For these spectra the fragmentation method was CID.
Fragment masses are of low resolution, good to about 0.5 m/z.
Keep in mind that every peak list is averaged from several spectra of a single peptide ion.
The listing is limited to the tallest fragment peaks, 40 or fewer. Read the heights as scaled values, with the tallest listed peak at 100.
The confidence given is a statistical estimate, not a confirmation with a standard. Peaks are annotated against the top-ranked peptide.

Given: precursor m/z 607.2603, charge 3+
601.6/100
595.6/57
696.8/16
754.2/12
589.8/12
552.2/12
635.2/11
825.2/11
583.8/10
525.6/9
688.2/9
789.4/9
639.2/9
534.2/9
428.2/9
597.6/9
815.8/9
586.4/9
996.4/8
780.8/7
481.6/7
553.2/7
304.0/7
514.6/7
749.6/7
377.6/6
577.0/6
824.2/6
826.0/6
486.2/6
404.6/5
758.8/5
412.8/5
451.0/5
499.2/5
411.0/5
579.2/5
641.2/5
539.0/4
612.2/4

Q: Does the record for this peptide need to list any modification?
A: Yes, modified as follows: oxidation on M15.

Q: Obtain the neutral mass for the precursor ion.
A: The calculation (m/z − 1.00728) × 3 returns 1818.759 Da.

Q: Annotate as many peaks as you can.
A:
| m/z | ion |
|---|---|
| 304.0 | y2 |
| 412.8 | y7++ |
| 428.2 | b5 |
| 486.2 | y8++ |
| 514.6 | y9++ |
| 534.2 | b11++ or y4-H2O |
| 552.2 | y4 |
| 601.6 | prec-H2O+++ |
| 612.2 | b7-NH3 |
| 635.2 | b13++ |
| 639.2 | y5 |
| 688.2 | y12-NH3++ or y12-H2O++ |
| 696.8 | y12++ |
| 758.8 | b15++ |
| 789.4 | y14++ |
| 815.8 | y15-H2O++ |
| 824.2 | y7 |
| 825.2 | y15++ |
| 996.4 | b10 |

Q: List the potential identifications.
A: GNAGQSNYGFANSTM[+15.9949]ER, 0.99